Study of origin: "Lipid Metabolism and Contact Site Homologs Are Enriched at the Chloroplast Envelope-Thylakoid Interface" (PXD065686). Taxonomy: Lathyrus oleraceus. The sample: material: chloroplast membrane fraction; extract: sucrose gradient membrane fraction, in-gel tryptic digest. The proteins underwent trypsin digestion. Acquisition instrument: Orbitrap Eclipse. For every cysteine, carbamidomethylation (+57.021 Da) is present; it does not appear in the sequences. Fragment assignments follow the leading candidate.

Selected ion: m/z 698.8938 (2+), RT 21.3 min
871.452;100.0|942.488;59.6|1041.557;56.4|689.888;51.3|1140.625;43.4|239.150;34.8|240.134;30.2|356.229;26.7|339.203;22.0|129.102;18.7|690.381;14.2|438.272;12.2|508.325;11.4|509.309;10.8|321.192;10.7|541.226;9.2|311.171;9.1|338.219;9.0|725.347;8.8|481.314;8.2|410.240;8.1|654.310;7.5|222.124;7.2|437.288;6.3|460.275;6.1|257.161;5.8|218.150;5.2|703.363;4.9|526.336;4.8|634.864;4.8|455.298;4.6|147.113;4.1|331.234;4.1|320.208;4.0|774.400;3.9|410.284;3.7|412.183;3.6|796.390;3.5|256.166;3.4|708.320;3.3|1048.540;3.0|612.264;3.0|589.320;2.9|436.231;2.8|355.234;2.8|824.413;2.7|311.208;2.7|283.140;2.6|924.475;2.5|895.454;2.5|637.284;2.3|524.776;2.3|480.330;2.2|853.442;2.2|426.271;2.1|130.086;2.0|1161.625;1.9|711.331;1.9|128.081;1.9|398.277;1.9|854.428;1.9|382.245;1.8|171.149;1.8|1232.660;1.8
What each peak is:
| m/z | ion |
|---|---|
| 147.113 | y1 +K |
| 218.150 | y2 +A |
| 331.234 | y3 +L |
| 460.275 | y4 +E |
| 589.320 | y5 +E |
| 703.363 | y6 +N |
| 774.400 | y7 +A |
| 871.452 | y8 +P |
| 436.231 | y8++ |
| 942.488 | y9 +A |
| 1041.557 | y10 +V |
| 1140.625 | y11 +V |
| 634.864 | y12++ +K |
| 257.161 | b2 +QK |
| 356.229 | b3 +V |
| 455.298 | b4 +V |
| 526.336 | b5 +A |
| 129.102 | y1-H2O |
| 130.086 | y1-NH3 |
| 853.442 | y8-H2O |
| 854.428 | y8-NH3 |
| 924.475 | y9-H2O |
| 239.150 | b2-H2O |
| 240.134 | b2-NH3 |
| 338.219 | b3-H2O |
| 339.203 | b3-NH3 |
| 437.288 | b4-H2O |
| 438.272 | b4-NH3 |
| 508.325 | b5-H2O |
| 509.309 | b5-NH3 |
| 1048.540 | b10-H2O |
| 524.776 | b10-H2O++ |
| 1161.625 | b11-H2O |
| 1232.660 | b12-H2O |
| 689.888 | p-H2O++ |
| 690.381 | p-NH3++ |
| 283.140 | int PAN |
| 398.277 | int KVVA |
| 412.183 | int PANE |
| 541.226 | int PANEE |
| 654.310 | int PANEEL |
Suggested sequence: QKVVAPANEELAK
How sure: 99%
Next best: nothing close
Formula: C61H105N17O20
Error: +0.6 ppm
Share of listed intensity explained: 86%
Neutral mass: 1395.773 Da
Order taken from the database: none